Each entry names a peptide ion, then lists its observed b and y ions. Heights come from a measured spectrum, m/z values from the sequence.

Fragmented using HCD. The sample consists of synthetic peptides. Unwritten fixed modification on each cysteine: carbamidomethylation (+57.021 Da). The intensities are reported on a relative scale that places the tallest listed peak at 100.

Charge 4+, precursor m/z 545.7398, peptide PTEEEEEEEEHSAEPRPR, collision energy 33
> 175.119 / 3 <y1>
> 199.108 / 13 <b2>
> 263.166 / 100 <y4(2+)>
> 272.172 / 4 <y2>
> 317.170 / 4 <y8(3+)>
> 328.150 / 3 <b3>
> 360.184 / 2 <y9(3+)>
> 363.206 / 2 <y6(2+)>
> 403.199 / 1 <y10(3+)>
> 406.722 / 14 <y7(2+)>
> 446.213 / 4 <y11(3+)>
> 457.193 / 6 <b4>
> 475.252 / 22 <y8(2+)>
> 525.326 / 6 <y4>
> 532.241 / 2 <y13(3+)>
> 539.773 / 16 <y9(2+)>
> 575.255 / 3 <y14(3+)>
> 586.235 / 7 <b5>
> 604.294 / 22 <y10(2+)>
> 618.270 / 4 <y15(3+)>
> 661.284 / 6 <y16(3+)>
> 668.816 / 20 <y11(2+)>
> 684.757 / 1 <b11(2+)>
> 694.966 / 9 <y17(3+)>
> 715.278 / 6 <b6>
> 728.273 / 1 <b12(2+)>
> 733.337 / 19 <y12(2+)>
> 763.792 / 2 <b13(2+)>
> 797.858 / 16 <y13(2+)>
> 812.437 / 1 <y7>
> 828.313 / 6 <b14(2+)>
> 844.321 / 5 <b7>
> 862.380 / 16 <y14(2+)>
> 926.901 / 17 <y15(2+)>
> 973.363 / 2 <b8>
> 991.422 / 2 <y16(2+)>
> 1102.406 / 1 <b9>

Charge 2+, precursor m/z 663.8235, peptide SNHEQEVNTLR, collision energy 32
> 175.119 / 16 <y1>
> 202.082 / 4 <b2>
> 288.203 / 4 <y2>
> 339.141 / 34 <b3>
> 389.251 / 5 <y3>
> 468.184 / 22 <b4>
> 503.294 / 16 <y4>
> 563.286 / 100 <y9(2+)>
> 596.242 / 7 <b5>
> 602.362 / 23 <y5>
> 620.307 / 9 <y10(2+)>
> 725.285 / 6 <b6>
> 731.405 / 26 <y6>
> 824.353 / 4 <b7>
> 859.463 / 75 <y7>
> 938.396 / 2 <b8>
> 988.506 / 79 <y8>
> 1039.444 / 1 <b9>
> 1125.565 / 11 <y9>
> 1152.528 / 1 <b10>

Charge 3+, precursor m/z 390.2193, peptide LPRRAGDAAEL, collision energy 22
> 132.102 / 15 <y1>
> 261.145 / 1 <y2>
> 383.720 / 4 <b7(2+)>
> 419.238 / 6 <b8(2+)>
> 454.757 / 36 <b9(2+)>
> 519.278 / 100 <b10(2+)>
> 528.283 / 1 <y10(2+)>

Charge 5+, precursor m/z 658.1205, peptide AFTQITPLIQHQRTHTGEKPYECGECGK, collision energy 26
> 147.113 / 6 <y1>
> 204.134 / 7 <y2>
> 219.113 / 87 <b2>
> 320.160 / 25 <b3>
> 364.165 / 12 <y3>
> 448.219 / 9 <b4>
> 550.213 / 20 <y9(2+)>
> 561.303 / 16 <b5>
> 679.635 / 11 <y17(3+)>
> 710.260 / 7 <y6>
> 725.322 / 25 <y18(3+)>
> 757.816 / 7 <y13(2+)>
> 768.008 / 9 <y19(3+)>
> 805.702 / 18 <y20(3+)>
> 839.302 / 6 <y7>
> 843.397 / 7 <y21(3+)>
> 875.748 / 100 <y22(3+)>
> 909.431 / 48 <y23(3+)>
> 947.125 / 40 <y24(3+)>
> 1099.418 / 11 <y9>

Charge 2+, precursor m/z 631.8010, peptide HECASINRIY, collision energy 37
> 182.081 / 13 <y1>
> 267.109 / 63 <b2>
> 293.108 / 18 <b5(2+)>
> 295.165 / 3 <y2>
> 427.139 / 5 <b3>
> 451.266 / 5 <y3>
> 484.722 / 8 <b8(2+)>
> 498.177 / 5 <b4>
> 565.309 / 10 <y4>
> 585.209 / 5 <b5>
> 678.393 / 7 <y5>
> 698.293 / 5 <b6>
> 765.425 / 21 <y6>
> 836.462 / 31 <y7>
> 996.493 / 100 <y8>
> 1125.536 / 75 <y9>

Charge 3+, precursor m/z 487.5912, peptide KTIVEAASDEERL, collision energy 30
> 132.102 / 27 <y1>
> 230.150 / 3 <b2>
> 286.176 / 7 <b5(2+)>
> 288.203 / 9 <y2>
> 321.695 / 11 <b6(2+)>
> 331.161 / 3 <y5(2+)>
> 343.234 / 8 <b3>
> 357.213 / 3 <b7(2+)>
> 374.677 / 16 <y6(2+)>
> 400.729 / 3 <b8(2+)>
> 410.196 / 3 <y7(2+)>
> 417.246 / 37 <y3>
> 442.302 / 20 <b4>
> 458.243 / 2 <b9(2+)>
> 522.764 / 1 <b10(2+)>
> 546.288 / 56 <y4>
> 571.345 / 47 <b5>
> 642.382 / 82 <b6>
> 661.315 / 68 <y5>
> 713.419 / 31 <b7>
> 748.347 / 100 <y6>
> 800.451 / 4 <b8>
> 819.384 / 16 <y7>
> 890.421 / 6 <y8>
> 915.478 / 3 <b9>

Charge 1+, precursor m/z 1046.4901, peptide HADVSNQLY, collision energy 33
> 182.081 / 4 <y1>
> 209.103 / 65 <b2>
> 324.130 / 100 <b3>
> 423.199 / 94 <b4>
> 510.231 / 37 <b5>
> 537.267 / 2 <y4>
> 624.274 / 47 <b6>
> 723.367 / 1 <y6>
> 752.332 / 99 <b7>
> 838.394 / 4 <y7>
> 865.416 / 61 <b8>

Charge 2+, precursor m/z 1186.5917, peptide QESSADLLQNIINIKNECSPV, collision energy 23
> 215.139 / 97 <y2>
> 258.108 / 18 <b2>
> 302.171 / 29 <y3>
> 462.202 / 10 <y4>
> 503.210 / 9 <b5>
> 618.237 / 11 <b6>
> 705.287 / 9 <y6>
> 731.321 / 15 <b7>
> 833.382 / 100 <y7>
> 844.405 / 14 <b8>
> 946.466 / 24 <y8>
> 972.463 / 18 <b9>
> 1060.509 / 49 <y9>
> 1079.526 / 9 <b19(2+)>
> 1128.052 / 12 <b20(2+)>
> 1173.593 / 38 <y10>
> 1199.590 / 17 <b11>
> 1312.674 / 11 <b12>
> 1400.720 / 13 <y12>
> 1539.801 / 11 <b14>